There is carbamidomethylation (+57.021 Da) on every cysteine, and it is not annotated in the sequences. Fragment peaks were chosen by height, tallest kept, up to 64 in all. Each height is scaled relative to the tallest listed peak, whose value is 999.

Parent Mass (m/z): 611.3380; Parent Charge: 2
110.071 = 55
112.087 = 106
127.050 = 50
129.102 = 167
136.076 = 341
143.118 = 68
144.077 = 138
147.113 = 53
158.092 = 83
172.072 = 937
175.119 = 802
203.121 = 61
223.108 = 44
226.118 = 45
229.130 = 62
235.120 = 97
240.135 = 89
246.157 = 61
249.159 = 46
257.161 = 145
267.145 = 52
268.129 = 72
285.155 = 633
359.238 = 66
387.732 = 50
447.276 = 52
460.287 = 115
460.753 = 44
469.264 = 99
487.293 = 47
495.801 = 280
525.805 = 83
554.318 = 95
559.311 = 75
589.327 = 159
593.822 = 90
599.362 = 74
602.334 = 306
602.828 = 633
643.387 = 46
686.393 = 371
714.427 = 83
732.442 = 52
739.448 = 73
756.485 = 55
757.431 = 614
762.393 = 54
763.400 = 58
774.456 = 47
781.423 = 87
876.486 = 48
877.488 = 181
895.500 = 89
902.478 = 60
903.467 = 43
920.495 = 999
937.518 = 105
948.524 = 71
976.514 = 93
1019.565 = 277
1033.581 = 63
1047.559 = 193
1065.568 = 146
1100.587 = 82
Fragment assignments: 175.119: y1; 246.157: y2; 359.238: y3; 460.287: y4; 774.456: y7; 387.732: y7++; 937.518: y8; 469.264: y8++; 525.805: y9++; 554.318: y10++; 172.072: b2; 285.155: b3; 762.393: b7; 976.514: b9; 1047.559: b10; 158.092: y1-NH3; 229.130: y2-NH3; 599.362: y5-NH3; 686.393: y6-NH3; 757.431: y7-NH3; 920.495: y8-NH3; 460.753: y8-NH3++; 1033.581: y9-NH3; 267.145: b3-H2O; 268.129: b3-NH3; 144.077: a2; 257.161: a3; 948.524: a9; 1019.565: a10; 602.334: parent-H2O++; 602.828: parent-NH3++; 112.087: immonium R-NH3; 136.076: immonium Y
Possible identities:
  NGIYASRTLAR, probability 99%
Modifications: none | Molecular formula: C52H88N18O16 | Calculated mass: 1220.6626 Da | Intensity explained: 75% | Bonds covered: 8 of 10 | Stretches of unproven order: A5-R7

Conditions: Sample conditions: run type: standard. For these spectra the fragmentation method was HCD. Source: synthetic peptides.